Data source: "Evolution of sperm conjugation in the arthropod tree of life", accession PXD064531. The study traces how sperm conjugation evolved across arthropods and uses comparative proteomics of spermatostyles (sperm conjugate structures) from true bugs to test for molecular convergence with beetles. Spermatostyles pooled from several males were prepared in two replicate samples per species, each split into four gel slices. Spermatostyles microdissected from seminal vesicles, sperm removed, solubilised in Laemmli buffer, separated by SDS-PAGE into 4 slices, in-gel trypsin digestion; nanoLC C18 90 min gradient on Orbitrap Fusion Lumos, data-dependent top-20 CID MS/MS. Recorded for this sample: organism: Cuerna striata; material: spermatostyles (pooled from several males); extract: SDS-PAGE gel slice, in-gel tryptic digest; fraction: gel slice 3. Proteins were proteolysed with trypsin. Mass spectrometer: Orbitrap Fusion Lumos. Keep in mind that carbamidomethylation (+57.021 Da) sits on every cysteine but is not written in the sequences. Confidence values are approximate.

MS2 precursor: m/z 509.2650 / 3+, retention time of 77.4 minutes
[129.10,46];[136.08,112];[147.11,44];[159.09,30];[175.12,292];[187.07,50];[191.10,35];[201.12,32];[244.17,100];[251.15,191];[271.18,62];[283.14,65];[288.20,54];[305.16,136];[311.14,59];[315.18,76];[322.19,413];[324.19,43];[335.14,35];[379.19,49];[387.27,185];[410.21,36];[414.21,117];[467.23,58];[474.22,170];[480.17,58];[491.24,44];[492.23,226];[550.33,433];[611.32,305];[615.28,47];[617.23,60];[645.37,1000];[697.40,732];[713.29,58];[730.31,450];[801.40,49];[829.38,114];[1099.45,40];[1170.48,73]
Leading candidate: LHYSNDVFYVIR (confidence 65%) or LHYSNDVFYVLR (confidence 30%)
I/L variants: identical fragment masses.
Measured neutral mass: 1524.773 Da
Peaks accounted for, taking the likeliest candidate: 136.08 is Imm-Y | 175.12 is y1 | 251.15 is b2 | 271.18 is y2-NH3 | 283.14 is int(FY-CO) | 288.20 is y2 | 311.14 is int(FY) | 387.27 is y3 | 410.21 is int(VFY) | 414.21 is b3 | 480.17 is int(YSND) | 550.33 is y4 | 615.28 is b5 | 697.40 is y5 | 713.29 is b6-NH3 | 730.31 is b6 | 829.38 is b7